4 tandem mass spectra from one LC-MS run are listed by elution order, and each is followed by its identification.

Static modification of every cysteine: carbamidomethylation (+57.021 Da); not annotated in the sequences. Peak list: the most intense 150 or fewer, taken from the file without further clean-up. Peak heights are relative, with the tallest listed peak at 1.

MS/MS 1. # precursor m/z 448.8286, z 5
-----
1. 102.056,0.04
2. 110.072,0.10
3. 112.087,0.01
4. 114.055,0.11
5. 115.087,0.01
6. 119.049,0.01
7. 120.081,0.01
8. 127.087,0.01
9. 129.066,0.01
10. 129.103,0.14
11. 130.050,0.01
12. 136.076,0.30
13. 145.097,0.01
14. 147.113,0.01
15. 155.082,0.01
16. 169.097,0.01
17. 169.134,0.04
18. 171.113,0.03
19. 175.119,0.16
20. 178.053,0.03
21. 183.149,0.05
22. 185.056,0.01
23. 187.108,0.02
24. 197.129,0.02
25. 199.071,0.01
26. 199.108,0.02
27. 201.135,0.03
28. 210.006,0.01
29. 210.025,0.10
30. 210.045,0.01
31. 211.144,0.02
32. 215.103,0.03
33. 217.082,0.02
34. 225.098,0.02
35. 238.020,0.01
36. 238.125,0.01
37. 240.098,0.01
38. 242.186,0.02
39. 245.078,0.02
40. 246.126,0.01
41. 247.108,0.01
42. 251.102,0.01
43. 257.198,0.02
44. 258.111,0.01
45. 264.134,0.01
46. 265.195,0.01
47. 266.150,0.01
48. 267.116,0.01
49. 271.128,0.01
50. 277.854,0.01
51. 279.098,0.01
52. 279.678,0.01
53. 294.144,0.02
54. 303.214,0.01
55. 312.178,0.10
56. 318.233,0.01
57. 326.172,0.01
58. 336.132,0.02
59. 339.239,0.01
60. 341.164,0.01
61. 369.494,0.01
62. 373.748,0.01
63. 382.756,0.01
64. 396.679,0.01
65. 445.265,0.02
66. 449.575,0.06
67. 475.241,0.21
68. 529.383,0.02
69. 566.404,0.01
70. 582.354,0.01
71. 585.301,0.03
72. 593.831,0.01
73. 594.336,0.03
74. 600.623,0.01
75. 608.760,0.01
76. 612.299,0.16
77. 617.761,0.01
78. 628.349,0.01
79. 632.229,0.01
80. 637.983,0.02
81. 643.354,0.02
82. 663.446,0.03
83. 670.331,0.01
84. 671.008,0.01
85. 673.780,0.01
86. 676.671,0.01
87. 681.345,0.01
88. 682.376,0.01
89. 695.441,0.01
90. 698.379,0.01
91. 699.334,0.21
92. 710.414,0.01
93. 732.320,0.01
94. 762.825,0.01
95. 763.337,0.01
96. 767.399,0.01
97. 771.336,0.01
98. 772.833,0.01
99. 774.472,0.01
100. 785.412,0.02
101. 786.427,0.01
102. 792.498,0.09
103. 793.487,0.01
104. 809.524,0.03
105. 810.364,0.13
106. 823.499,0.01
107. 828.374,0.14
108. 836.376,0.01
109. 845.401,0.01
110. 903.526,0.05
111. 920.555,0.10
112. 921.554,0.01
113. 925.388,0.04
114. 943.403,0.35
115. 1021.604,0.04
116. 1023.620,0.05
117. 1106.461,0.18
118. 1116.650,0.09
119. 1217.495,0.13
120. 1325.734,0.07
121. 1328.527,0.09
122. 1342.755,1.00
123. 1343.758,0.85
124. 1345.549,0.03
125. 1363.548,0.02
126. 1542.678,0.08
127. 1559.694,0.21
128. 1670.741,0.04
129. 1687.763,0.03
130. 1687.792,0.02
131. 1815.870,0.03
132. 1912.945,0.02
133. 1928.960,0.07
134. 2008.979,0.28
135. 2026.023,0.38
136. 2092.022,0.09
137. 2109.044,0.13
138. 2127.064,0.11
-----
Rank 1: [Acetyl]-ATPLKKPVEQYDESHYHR
Match confidence: very high
Intensity explained: 55%; Source protein: Ribosomal protein S10p/S20e, putative (ACA1_034550, L8HBQ3); Precursor neutral mass: 2239.107 Da
Annotated peaks:
102.056  immonium E
110.072  immonium H
112.087  immonium R-NH3
114.055  b1+
136.076  immonium Y
169.134  internal-PV-CO
171.113  internal-TP-CO
175.119  y1+
183.149  internal-PL-CO
187.108  a2+
197.129  internal-PV
199.071  internal-ES-H2O
199.108  internal-TP
211.144  internal-PL
215.103  b2+
217.082  internal-ES
225.098  internal-SH
238.125  y3++
240.098  internal-EQ-H2O
242.186  internal-LK
245.078  internal-DE
251.102  internal-YD-CO
257.198  internal-KK
258.111  internal-EQ
279.098  internal-YD
294.144  b3-H2O+
312.178  y2+
326.172  internal-PVE
339.239  internal-PLK
341.164  y5-H2O++
369.494  y8+++
475.241  y3+
608.760  y9-H2O++
612.299  y4+
617.761  y9++
673.780  y10-NH3++
699.334  y5+
732.320  internal-PVEQYD
771.336  y12-H2O++
810.364  y6-H2O+
828.374  y6+
925.388  y7-H2O+
943.403  y7+
1106.461  y8+
1116.650  b10-H2O+
1217.495  y9-NH3+
1345.549  y10-H2O+
1363.548  y10+
1542.678  y12-NH3+
1559.694  y12+
1670.741  y13-NH3+
1687.792  y13+
1815.870  y14+
1928.960  b16+
2008.979  y16-NH3+
2026.023  y16+
2109.044  y17-H2O+
2127.064  y17+

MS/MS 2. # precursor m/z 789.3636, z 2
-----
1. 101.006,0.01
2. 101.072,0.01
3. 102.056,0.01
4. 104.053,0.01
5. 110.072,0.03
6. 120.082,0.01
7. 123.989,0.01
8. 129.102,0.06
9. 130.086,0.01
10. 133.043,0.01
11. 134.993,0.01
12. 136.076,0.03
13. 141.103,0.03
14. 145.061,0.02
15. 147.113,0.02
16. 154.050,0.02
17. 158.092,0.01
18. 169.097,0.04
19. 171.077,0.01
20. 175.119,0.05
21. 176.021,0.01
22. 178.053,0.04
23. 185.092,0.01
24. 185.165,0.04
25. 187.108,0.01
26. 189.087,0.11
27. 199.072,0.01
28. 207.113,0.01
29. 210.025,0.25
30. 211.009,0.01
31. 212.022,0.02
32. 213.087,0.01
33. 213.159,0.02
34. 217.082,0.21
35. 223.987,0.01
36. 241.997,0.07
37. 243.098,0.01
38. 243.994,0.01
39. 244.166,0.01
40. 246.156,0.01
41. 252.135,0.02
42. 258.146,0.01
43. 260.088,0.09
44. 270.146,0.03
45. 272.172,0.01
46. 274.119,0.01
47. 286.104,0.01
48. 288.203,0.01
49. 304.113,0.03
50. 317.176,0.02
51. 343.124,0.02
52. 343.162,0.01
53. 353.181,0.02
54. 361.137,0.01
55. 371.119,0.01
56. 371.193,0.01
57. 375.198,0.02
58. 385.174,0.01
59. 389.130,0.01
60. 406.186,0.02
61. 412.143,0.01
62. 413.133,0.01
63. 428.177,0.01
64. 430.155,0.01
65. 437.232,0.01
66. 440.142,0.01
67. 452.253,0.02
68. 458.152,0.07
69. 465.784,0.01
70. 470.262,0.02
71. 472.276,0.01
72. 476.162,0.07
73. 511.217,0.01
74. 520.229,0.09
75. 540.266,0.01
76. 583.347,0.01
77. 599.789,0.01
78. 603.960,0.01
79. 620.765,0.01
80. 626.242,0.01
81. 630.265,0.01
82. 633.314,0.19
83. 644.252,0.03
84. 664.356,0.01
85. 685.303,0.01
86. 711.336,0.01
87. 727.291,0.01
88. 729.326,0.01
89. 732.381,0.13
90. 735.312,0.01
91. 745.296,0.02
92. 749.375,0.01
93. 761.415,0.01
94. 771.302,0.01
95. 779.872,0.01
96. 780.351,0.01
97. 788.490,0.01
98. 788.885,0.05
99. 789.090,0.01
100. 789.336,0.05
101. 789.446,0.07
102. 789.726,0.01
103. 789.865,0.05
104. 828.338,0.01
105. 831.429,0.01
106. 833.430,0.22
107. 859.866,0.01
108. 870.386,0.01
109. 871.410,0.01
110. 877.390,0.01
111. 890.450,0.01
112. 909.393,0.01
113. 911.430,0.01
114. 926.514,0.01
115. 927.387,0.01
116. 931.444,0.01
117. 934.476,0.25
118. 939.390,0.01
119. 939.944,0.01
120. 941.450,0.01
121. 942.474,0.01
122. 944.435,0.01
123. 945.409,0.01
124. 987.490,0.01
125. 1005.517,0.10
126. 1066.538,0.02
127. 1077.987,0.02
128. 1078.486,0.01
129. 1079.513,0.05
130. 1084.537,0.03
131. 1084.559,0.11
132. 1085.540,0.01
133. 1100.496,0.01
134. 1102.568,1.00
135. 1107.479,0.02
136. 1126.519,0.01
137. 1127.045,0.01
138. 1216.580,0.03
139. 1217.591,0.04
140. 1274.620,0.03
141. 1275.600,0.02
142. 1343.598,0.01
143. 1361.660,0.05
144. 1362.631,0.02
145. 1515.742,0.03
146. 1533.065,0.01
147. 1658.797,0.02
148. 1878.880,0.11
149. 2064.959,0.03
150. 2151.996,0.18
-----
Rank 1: SESGDPATTVINCAR
Match confidence: very high
Intensity explained: 64%; Source protein: Right handed beta helix domain-containing protein (ACA1_220210, L8GQU4); Precursor neutral mass: 1576.713 Da
Annotated peaks:
102.056  immonium E
133.043  immonium C(cam)
141.103  internal-PA-CO
145.061  internal-SG
158.092  y1-NH3+
169.097  internal-PA
175.119  y1+
185.092  internal-DP-CO
185.165  internal-VI-CO
189.087  a2+
199.072  b2-H2O+
213.087  internal-DP
213.159  internal-VI
217.082  b2+
246.156  y2+
252.135  internal-PAT-H2O
260.088  internal-SGD
270.146  internal-PAT
286.104  b3-H2O+
304.113  b3+
343.124  b4-H2O+
361.137  b4+
371.193  internal-PATT
385.174  internal-DPAT
389.130  internal-ESGD
406.186  y3+
458.152  b5-H2O+
470.262  internal-PATTV
476.162  b5+
520.229  y4+
583.347  internal-PATTVI
626.242  b7-H2O+
633.314  y5+
644.252  b7+
727.291  b8-H2O+
732.381  y6+
745.296  b8+
828.338  b9-H2O+
833.430  y7+
934.476  y8+
945.409  b10+
1005.517  y9+
1084.559  y10-H2O+
1102.568  y10+
1217.591  y11+
1274.620  y12+
1361.660  y13+

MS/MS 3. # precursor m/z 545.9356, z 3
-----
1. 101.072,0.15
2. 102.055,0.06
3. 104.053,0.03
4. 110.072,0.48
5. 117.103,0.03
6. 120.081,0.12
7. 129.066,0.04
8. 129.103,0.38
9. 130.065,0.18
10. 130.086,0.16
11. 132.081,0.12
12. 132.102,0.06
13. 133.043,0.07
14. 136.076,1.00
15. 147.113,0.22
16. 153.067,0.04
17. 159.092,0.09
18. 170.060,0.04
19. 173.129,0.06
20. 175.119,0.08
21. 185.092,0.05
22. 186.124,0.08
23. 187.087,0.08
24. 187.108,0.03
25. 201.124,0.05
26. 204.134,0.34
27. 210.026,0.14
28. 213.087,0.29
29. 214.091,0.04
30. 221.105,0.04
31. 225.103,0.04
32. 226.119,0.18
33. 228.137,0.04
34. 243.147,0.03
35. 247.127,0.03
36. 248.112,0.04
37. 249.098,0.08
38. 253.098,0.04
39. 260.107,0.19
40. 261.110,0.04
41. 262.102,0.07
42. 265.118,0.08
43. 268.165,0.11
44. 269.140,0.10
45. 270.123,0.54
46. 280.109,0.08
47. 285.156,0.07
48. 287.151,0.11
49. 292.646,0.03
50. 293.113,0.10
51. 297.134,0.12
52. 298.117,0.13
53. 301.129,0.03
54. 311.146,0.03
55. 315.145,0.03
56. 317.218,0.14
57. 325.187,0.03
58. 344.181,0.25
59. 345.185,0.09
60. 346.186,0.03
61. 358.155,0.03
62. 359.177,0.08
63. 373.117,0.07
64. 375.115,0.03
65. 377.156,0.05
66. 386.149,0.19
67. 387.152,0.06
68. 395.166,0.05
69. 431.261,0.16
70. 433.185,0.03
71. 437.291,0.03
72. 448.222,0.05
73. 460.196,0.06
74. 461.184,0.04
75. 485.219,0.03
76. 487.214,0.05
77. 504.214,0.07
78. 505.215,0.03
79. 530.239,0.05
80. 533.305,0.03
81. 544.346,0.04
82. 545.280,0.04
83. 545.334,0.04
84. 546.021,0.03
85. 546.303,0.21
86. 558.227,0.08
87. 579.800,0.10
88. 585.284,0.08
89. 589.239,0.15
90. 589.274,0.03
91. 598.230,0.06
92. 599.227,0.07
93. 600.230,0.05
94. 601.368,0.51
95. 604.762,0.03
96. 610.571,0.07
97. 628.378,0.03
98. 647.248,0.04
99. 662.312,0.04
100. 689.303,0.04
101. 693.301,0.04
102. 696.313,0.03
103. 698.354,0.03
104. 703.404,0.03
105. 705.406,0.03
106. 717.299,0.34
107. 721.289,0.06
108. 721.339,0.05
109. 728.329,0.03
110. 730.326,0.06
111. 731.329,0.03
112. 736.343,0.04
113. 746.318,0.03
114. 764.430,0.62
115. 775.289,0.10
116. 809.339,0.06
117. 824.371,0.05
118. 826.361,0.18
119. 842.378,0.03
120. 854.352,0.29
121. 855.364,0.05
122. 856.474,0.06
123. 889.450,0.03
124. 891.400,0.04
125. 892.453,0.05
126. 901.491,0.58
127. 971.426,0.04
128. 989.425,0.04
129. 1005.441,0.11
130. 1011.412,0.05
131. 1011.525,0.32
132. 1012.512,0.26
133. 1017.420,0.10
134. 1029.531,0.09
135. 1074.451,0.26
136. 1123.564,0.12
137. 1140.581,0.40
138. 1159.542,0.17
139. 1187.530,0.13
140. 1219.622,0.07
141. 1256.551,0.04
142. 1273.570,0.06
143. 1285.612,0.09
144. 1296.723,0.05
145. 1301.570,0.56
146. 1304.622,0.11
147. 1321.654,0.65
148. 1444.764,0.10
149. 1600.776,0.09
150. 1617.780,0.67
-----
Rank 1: QWYEQHYGINLGK
Match confidence: very high
Intensity explained: 51%; Source protein: 40S ribosomal protein S8 (ACA1_288920, L8HJ08); Precursor neutral mass: 1634.785 Da
Annotated peaks:
101.072  a1+
102.055  immonium E
110.072  immonium H
129.103  y1-H2O+
130.086  y1-NH3+
136.076  immonium Y
147.113  y1+
159.092  immonium W
186.124  y2-H2O+
187.108  y2-NH3+
204.134  y2+
228.137  internal-IN
265.118  internal-YE-CO
285.156  internal-GIN
287.151  a2+
293.113  internal-YE
297.134  b2-H2O+
298.117  b2-NH3+
301.129  internal-HY
315.145  b2+
317.218  y3+
377.156  internal-EQH-H2O
395.166  internal-EQH
431.261  y4+
448.222  internal-YGIN
460.196  b3-H2O+
461.184  b3-NH3+
579.800  y10++
589.239  b4-H2O+
601.368  y6+
717.299  b5-H2O+
736.343  b12-H2O++
764.430  y7+
854.352  b6-H2O+
901.491  y8+
1017.420  b7-H2O+
1074.451  b8-H2O+
1140.581  y10-H2O+
1187.530  b9-H2O+
1301.570  b10-H2O+
1304.622  y11-NH3+
1321.654  y11+

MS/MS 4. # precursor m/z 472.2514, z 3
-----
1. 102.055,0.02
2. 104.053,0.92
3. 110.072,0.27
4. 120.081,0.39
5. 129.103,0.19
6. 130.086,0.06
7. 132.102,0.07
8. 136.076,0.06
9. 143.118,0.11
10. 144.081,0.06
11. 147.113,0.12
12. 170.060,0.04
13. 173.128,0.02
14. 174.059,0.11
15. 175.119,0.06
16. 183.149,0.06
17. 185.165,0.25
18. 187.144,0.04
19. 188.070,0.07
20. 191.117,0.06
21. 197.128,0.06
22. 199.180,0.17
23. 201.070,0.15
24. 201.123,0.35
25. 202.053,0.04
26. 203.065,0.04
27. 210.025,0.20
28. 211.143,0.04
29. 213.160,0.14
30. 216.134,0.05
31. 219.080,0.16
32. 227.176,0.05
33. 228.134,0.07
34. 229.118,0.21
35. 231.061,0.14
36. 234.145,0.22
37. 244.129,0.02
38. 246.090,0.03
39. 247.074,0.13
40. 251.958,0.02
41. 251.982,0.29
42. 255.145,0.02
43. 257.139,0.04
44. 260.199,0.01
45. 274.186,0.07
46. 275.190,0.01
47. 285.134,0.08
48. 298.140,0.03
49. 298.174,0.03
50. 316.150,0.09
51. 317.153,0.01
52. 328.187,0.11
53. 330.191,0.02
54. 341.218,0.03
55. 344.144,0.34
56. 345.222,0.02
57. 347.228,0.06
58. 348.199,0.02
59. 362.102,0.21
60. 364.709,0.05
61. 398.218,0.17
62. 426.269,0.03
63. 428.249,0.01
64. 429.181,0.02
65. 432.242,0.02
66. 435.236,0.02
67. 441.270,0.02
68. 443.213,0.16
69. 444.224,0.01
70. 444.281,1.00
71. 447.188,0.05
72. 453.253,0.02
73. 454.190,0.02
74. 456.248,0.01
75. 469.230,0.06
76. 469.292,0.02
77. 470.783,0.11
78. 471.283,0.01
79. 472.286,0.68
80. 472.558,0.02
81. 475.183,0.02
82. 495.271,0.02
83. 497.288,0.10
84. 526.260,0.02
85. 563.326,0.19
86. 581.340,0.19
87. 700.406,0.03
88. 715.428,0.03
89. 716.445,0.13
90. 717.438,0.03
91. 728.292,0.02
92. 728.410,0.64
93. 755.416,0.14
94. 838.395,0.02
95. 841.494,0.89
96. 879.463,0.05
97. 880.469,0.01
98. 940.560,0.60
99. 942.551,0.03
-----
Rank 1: MDDIVIFHPLSK
Match confidence: very high
Intensity explained: 71%; Source protein: ATPase family associated with various cellular activities (AAA) domain containing protein (ACA1_140060, L8GGQ0); Precursor neutral mass: 1413.732 Da
Annotated peaks:
104.053  immonium M
110.072  immonium H
120.081  immonium F
129.103  y1-H2O+
130.086  y1-NH3+
147.113  y1+
173.128  internal-LS-CO
183.149  internal-PL-CO
185.165  internal-IV-CO
201.123  internal-LS
203.065  internal-DD-CO
211.143  internal-PL
213.160  internal-IV
216.134  y2-H2O+
219.080  a2+
229.118  internal-DI
231.061  internal-DD
234.145  y2+
247.074  b2+
257.139  internal-FH-CO
285.134  internal-FH
298.174  internal-PLS
328.187  internal-DIV
344.144  internal-DDI
347.228  y3+
362.102  b3+
364.709  y6++
398.218  internal-IFH
426.269  y4-H2O+
435.236  internal-HPLS
441.270  internal-DIVI
443.213  internal-DDIV
444.281  y4+
447.188  a4+
475.183  b4+
495.271  internal-IFHP
497.288  internal-VIFH
563.326  y5-H2O+
581.340  y5+
728.410  y6+
841.494  y7+
940.560  y8+

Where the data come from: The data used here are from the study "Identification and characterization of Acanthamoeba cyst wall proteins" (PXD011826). The sample was obtained from Acanthamoeba castellanii str. Neff. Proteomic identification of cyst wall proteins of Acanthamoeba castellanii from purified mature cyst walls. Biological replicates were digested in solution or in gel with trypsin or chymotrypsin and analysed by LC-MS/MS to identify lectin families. Experimental condition: strain: Neff; material: purified mature cyst walls. Cleaved with trypsin.